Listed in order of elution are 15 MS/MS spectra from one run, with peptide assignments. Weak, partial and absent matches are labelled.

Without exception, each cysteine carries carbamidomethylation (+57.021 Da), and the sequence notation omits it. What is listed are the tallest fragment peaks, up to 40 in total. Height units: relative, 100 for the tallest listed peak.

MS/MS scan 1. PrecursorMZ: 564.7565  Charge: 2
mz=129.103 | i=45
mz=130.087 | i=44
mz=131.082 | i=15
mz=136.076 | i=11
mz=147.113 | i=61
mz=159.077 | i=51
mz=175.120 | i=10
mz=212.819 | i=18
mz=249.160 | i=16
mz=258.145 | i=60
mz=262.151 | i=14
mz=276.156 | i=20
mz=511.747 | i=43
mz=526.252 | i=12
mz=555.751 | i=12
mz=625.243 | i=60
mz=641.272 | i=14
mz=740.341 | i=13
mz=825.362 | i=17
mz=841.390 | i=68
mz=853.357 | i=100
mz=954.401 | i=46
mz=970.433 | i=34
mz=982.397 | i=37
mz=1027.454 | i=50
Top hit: TGETVDVEEK plus a sodium ion in place of a proton (+21.982 Da), site not determined
Confidence in the match: 90%
Annotation:
853.357,b8
841.390,y7
147.113,y1
258.145,y2-H2O
159.077,b2
1027.454,y9
954.401,a9
129.103,y1-H2O
130.087,y1-NH3
982.397,b9
970.433,y8
276.156,y2
825.362,a8
131.082,a2
641.272,y5
740.341,y6
555.751,prec-H2O++
526.252,y4

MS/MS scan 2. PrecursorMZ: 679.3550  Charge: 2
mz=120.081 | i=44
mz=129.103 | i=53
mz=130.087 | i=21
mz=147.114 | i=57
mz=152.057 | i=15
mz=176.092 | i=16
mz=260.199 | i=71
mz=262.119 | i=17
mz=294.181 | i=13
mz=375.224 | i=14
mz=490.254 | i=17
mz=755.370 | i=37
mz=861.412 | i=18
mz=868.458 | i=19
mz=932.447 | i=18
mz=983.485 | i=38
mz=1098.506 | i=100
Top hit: RAPTEAELN(deam)DLK
Confidence in the match: 99%
Modifications: deamidation on N9
Calculated monoisotopic mass: 1356.6885 Da
Annotation:
1098.506,b10
260.199,y2
147.114,y1
129.103,y1-H2O
983.485,b9
755.370,b7
130.087,y1-NH3
868.458,b8
490.254,y4
375.224,y3

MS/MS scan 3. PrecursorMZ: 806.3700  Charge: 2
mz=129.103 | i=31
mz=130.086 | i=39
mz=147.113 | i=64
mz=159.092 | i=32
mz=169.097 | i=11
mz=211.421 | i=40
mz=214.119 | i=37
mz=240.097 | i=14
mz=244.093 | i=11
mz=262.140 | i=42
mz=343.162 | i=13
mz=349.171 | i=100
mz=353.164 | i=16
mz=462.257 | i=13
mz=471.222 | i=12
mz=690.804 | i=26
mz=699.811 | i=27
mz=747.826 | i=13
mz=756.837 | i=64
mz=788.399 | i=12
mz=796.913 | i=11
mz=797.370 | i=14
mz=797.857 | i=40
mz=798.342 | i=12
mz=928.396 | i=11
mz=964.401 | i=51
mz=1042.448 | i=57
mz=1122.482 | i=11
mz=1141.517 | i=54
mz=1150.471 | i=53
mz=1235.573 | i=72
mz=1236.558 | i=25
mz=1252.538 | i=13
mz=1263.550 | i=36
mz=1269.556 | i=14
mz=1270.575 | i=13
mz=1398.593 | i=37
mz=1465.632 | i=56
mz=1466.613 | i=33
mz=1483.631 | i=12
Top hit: VNEQVNEEWISDK, carrying a sodium ion in place of a proton (+21.982 Da) at an undetermined site
Confidence in the match: 90%
Annotation:
349.171,y3
1235.573,a10
756.837,y12++
147.113,y1
1042.448,y8
1465.632,b12
1141.517,y9
1150.471,b9
964.401,b8
262.140,y2
797.857,prec-NH3++
130.086,y1-NH3
1398.593,y11
214.119,b2
1263.550,b10
159.092,imm. W
129.103,y1-H2O
699.811,y11++
690.804,y11-H2O++
1269.556,y10
797.370,prec-H2O++
343.162,b3
1252.538,y10-NH3
747.826,y12-H2O++
462.257,y4
471.222,b4
244.093,int. NE
1122.482,a9
928.396,y7

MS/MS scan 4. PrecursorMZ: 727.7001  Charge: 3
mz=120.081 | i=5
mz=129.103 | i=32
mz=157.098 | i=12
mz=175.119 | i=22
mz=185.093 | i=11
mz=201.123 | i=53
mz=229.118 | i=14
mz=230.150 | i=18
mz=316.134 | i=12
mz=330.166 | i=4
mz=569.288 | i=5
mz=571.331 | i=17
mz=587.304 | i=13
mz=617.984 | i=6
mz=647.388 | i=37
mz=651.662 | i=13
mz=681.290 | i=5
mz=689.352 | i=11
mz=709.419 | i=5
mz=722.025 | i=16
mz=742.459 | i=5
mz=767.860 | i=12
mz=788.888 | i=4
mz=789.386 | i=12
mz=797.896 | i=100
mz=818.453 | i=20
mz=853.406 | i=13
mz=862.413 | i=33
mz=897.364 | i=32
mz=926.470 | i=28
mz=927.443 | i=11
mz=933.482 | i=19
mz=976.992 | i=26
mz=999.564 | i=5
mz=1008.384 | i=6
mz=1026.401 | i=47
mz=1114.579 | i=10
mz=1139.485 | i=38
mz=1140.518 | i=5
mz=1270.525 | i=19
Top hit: DLTKEPLGEDKDGNPVYLR plus a sodium ion in place of a proton (+21.982 Da), site not determined
Confidence in the match: 40%
Annotation:
797.896,y14++
201.123,a2
647.388,y5
862.413,y15++
926.470,y16++
976.992,y17++
175.119,y1
818.453,y7
933.482,y8
230.150,int. TK
722.025,prec-NH3+++
229.118,b2
587.304,b5
853.406,y15-H2O++
651.662,y17+++
767.860,b14++
789.386,y14-NH3++
689.352,y18+++
617.984,y16+++
569.288,b5-H2O
788.888,y14-H2O++
330.166,b3

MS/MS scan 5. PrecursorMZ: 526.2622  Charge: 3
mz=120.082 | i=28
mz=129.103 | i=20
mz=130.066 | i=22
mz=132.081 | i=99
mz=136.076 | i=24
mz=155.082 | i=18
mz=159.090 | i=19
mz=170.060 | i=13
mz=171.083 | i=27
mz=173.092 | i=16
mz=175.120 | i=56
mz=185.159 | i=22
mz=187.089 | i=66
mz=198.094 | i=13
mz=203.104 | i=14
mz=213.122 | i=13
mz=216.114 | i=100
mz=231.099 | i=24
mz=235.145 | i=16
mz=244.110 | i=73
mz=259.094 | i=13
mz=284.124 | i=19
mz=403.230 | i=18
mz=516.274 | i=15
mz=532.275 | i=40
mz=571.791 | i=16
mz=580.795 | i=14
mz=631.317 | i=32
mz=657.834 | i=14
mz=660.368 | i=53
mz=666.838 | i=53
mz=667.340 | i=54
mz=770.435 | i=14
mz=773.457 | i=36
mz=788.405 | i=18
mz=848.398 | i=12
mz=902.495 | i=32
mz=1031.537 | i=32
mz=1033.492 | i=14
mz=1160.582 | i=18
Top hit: GWATEEELKEIDR selected as M+1
Confidence in the match: 99%
Modifications: none
Calculated monoisotopic mass: 1574.7577 Da
Annotation:
216.114,a2
244.110,b2
175.120,y1
667.340,y11++ iso1
660.368,y5
666.838,y11++
532.275,y4
773.457,y6
1031.537,y8
902.495,y7
631.317,y10++
231.099,int. TE
159.090,imm. W
1160.582,y9
155.082,int. AT-H2O
403.230,y3
571.791,y9-H2O++
173.092,int. AT
516.274,y8++
657.834,y11-H2O++
580.795,y9++
203.104,int. TE-CO
259.094,int. EE

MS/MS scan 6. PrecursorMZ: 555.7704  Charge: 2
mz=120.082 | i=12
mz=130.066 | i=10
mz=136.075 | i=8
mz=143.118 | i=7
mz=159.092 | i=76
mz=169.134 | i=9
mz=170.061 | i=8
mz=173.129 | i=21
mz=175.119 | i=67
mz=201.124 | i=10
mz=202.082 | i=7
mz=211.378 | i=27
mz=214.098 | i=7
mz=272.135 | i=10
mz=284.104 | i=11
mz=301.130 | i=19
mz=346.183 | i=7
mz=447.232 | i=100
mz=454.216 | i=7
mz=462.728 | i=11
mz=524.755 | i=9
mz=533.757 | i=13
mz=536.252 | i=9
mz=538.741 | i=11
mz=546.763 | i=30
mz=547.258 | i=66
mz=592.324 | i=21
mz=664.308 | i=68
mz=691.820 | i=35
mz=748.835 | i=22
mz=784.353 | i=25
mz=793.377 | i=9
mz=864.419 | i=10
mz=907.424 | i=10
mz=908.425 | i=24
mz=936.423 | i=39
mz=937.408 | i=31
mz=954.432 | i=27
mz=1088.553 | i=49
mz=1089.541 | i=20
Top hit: WNILDTGNR with a sodium ion in place of a proton (+21.982 Da) (unlocalised)
Confidence in the match: 90%
Annotation:
447.232,y4
159.092,imm. W
664.308,b5
175.119,y1
547.258,prec-NH3++
936.423,b8
546.763,prec-H2O++
908.425,a8
301.130,b2
284.104,b2-NH3
462.728,y8++
907.424,y8-NH3
272.135,y2-NH3
793.377,y7-NH3
346.183,y3
454.216,y8-NH3++

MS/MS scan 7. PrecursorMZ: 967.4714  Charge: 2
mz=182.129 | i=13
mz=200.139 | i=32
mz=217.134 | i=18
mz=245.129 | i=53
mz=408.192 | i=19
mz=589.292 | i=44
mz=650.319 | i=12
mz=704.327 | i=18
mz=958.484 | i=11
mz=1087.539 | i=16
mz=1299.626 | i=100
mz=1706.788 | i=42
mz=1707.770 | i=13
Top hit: QVPFYPDAQALN(deam)DVEAR
Confidence in the match: 90%
Modifications: deamidation on N12
Calculated monoisotopic mass: 1932.9218 Da
Annotation:
1299.626,y12
245.129,int. PF
589.292,y5
1706.788,y15
200.139,a2
408.192,int. PFY
217.134,int. PF-CO
704.327,y6
1087.539,y10
650.319,y12++

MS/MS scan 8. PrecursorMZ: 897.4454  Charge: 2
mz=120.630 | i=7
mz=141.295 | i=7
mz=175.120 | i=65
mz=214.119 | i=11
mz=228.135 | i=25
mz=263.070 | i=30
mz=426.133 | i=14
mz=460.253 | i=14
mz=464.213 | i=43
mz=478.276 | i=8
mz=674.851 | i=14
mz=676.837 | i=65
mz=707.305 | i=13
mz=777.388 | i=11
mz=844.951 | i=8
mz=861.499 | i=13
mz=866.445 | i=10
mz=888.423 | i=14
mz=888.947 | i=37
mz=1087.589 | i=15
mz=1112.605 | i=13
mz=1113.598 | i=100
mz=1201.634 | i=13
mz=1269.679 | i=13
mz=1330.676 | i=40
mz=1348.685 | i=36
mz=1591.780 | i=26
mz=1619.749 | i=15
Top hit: VNIDENPELAAQFGVR and a sodium ion in place of a proton (+21.982 Da), position not fixed by the fragments
Confidence in the match: 40%
Annotation:
175.120,y1
464.213,b4
1330.676,y12
888.947,prec-NH3++
1591.780,a15
228.135,int. NI
1619.749,b15
1087.589,y10
888.423,prec-H2O++
707.305,b6
1201.634,y11
861.499,y8
214.119,b2
478.276,y4

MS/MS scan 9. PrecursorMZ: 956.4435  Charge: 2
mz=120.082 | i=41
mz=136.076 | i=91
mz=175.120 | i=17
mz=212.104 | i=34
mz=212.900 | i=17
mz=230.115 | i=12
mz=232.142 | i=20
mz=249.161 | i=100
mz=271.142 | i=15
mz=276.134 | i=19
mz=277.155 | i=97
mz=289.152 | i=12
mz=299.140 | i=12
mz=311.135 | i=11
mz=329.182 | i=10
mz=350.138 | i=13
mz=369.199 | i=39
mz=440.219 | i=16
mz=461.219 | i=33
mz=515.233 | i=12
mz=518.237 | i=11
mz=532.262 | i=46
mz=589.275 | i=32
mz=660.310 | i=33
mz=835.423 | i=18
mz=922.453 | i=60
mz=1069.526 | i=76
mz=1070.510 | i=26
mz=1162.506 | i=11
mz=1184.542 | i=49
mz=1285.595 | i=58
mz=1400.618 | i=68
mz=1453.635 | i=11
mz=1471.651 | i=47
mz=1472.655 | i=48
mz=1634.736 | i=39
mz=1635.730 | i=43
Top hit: IYYADTDFSGFVYHGR selected as M+1
Confidence in the match: 99%
Modifications: none
Calculated monoisotopic mass: 1909.8635 Da
Annotation:
249.161,a2
277.155,b2
136.076,imm. Y
1069.526,y9
1400.618,y12
922.453,y8
1285.595,y11
1184.542,y10
1472.655,y13 iso1
1471.651,y13
532.262,y4
1635.730,y14 iso1
120.082,imm. F
369.199,y3
1634.736,y14
232.142,y2
835.423,y7
175.120,y1
440.219,b3
350.138,int. YAD
515.233,y4-NH3
1453.635,y13-H2O

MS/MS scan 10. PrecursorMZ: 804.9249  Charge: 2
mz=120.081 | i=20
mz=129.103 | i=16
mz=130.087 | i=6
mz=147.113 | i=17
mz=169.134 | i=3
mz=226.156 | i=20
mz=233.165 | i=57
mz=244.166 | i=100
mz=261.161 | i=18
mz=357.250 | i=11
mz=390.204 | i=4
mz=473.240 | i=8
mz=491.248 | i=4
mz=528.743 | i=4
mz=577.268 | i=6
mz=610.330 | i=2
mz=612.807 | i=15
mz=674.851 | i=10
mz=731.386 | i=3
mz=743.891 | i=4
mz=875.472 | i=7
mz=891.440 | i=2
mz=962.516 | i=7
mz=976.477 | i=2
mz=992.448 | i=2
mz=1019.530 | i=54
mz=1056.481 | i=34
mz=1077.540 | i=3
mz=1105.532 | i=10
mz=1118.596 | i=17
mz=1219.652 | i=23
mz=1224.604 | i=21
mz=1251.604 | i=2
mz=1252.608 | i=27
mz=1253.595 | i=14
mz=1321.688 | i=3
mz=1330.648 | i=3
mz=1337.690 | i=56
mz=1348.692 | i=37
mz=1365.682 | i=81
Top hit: unassigned

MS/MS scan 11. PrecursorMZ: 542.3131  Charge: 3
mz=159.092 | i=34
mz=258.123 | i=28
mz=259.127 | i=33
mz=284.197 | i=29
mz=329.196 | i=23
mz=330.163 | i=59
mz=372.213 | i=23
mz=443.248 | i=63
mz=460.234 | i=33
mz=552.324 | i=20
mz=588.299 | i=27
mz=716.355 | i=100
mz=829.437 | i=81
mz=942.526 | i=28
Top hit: LGSLAAGLIIQQMGPR
Confidence in the match: 90%
Modifications: none
Calculated monoisotopic mass: 1623.9130 Da
Annotation:
716.355,y6
829.437,y7
460.234,y4
284.197,int. GLI
942.526,y8
588.299,y5
329.196,y3
552.324,b7-H2O

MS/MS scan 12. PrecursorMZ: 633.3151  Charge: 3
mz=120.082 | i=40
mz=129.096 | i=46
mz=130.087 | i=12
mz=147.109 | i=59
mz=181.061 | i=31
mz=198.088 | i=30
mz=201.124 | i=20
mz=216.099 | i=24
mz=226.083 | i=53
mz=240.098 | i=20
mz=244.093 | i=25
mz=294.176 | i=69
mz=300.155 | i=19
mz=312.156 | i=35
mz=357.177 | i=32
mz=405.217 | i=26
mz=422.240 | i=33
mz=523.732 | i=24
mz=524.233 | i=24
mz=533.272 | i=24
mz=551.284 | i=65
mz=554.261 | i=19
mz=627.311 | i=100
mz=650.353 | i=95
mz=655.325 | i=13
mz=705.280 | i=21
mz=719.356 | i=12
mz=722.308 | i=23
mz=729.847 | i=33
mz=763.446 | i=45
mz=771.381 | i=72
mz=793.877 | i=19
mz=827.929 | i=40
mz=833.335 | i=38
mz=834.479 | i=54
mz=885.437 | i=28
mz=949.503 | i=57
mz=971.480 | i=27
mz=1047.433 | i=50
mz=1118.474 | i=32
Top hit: QDISQQQVDALVEQFK + a sodium ion in place of a proton (+21.982 Da) (site open)
Confidence in the match: 90%
Annotation:
627.311,prec-H2O+++
650.353,y5
771.381,y13++
551.284,y4
834.479,y7
226.083,b2-H2O
1047.433,b9-NH3
763.446,y6
827.929,y14++
120.082,imm. F
422.240,y3
1118.474,b10-NH3
357.177,b3
885.437,y15++
971.480,y8
405.217,y3-NH3
244.093,b2
533.272,y4-H2O
216.099,a2
201.124,int. IS
554.261,b5-H2O
655.325,y11-NH3++
130.087,y1-NH3
719.356,y12-NH3++

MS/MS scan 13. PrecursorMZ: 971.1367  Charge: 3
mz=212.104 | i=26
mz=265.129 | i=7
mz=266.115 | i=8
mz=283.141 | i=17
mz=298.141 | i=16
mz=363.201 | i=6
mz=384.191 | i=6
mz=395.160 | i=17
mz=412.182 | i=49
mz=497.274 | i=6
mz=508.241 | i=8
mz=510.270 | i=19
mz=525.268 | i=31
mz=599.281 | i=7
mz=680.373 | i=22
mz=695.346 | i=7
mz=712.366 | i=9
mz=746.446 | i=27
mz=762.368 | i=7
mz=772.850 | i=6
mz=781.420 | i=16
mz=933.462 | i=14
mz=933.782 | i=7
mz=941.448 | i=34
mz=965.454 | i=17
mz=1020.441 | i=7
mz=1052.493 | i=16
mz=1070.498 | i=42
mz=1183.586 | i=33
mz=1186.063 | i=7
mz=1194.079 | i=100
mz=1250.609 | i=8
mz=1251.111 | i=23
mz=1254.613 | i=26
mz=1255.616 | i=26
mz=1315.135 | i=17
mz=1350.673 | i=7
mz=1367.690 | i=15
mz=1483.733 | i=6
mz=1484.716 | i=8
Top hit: NPAELPWKEENVDIALECTGIFTSR with a sodium ion in place of a proton (+21.982 Da); the site is not settled
Confidence in the match: 90%
Annotation:
1194.079,y20++
412.182,b4
1070.498,y9
941.448,y8
1183.586,y10
525.268,b5
1255.616,y11 iso1
212.104,b2
1254.613,y11
1251.111,y21++ iso1
680.373,y6
510.270,y4
283.141,b3
965.454,prec-NH3+++
1315.135,y22++
395.160,b4-NH3
298.141,int. PAE
1052.493,y18++
781.420,y7
1367.690,y12
1250.609,y21++
266.115,b3-NH3
508.241,b5-NH3
265.129,b3-H2O
1350.673,y23++
384.191,a4
363.201,y3
772.850,b13++
497.274,a5

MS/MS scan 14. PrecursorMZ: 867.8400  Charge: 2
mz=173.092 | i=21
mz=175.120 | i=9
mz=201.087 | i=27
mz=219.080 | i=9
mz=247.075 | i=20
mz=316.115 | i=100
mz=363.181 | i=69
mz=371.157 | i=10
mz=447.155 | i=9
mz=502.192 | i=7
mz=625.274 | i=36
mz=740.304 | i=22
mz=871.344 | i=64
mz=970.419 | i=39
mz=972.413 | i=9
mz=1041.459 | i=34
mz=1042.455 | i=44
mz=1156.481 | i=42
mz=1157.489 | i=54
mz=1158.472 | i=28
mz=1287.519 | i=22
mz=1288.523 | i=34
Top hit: AEDMMDAVMDFDGMR selected as M+1
Confidence in the match: 99%
Modifications: none
Calculated monoisotopic mass: 1732.6565 Da
Annotation:
316.115,b3
363.181,y3
871.344,y7
1157.489,y10 iso1
1042.455,y9 iso1
1156.481,y10
970.419,y8
625.274,y5
1288.523,y11 iso1
1041.459,y9
201.087,b2
740.304,y6
1287.519,y11
173.092,a2
247.075,int. DM
175.120,y1
447.155,b4
219.080,int. DM-CO

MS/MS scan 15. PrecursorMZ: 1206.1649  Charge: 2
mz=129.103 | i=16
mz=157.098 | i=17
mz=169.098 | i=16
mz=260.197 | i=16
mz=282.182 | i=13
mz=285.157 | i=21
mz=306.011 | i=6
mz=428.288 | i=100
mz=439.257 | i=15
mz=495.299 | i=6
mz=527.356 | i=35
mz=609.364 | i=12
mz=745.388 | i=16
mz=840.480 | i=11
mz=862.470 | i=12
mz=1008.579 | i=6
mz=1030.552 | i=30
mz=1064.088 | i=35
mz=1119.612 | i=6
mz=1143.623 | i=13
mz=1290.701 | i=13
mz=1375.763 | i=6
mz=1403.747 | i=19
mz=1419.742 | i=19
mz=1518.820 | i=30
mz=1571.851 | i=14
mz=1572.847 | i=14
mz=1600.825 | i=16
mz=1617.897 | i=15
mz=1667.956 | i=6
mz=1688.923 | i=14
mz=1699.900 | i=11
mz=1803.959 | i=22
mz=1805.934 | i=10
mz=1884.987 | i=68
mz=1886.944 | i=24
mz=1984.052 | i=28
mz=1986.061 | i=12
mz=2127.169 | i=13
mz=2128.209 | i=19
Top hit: GVQPLLDAVVEFLPAPTDVPAIK and a sodium ion in place of a proton (+21.982 Da), position not fixed by the fragments
Confidence in the match: 90%
Annotation:
428.288,y4
1884.987,b18
1064.088,y20++
527.356,y5
1518.820,y14
1984.052,b19
1803.959,y17
285.157,b3
1419.742,y13
1403.747,b13
157.098,b2
129.103,a2
260.197,y2
169.098,int. PA
1617.897,y15
439.257,int. PLLD
1572.847,b15 iso1
1688.923,y16
1571.851,b15
1143.623,b11
2127.169,y20
282.182,int. LPA
609.364,int. PLLDAV
840.480,y8
495.299,b5
1008.579,y10
1119.612,y21-NH3++
1375.763,a13

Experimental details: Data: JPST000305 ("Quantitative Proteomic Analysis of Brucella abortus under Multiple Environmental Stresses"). The sample under study is from Brucella abortus. Brucella abortus was exposed for 3 h to seven single stresses (serum, nutrient starvation, acid/heat/salt/osmotic, peroxide/nitric oxide, oxygen deficiency, iron limitation, polymyxin B) and a combined multi-stress, then compared with a control grown in tryptic soy broth. Label-free proteomics quantified the proteome changes, with two biological and two technical replicates per condition. Sample conditions: strain: 104-M; material: cells. Proteolysis: trypsin. Acquisition was done on Q Exactive.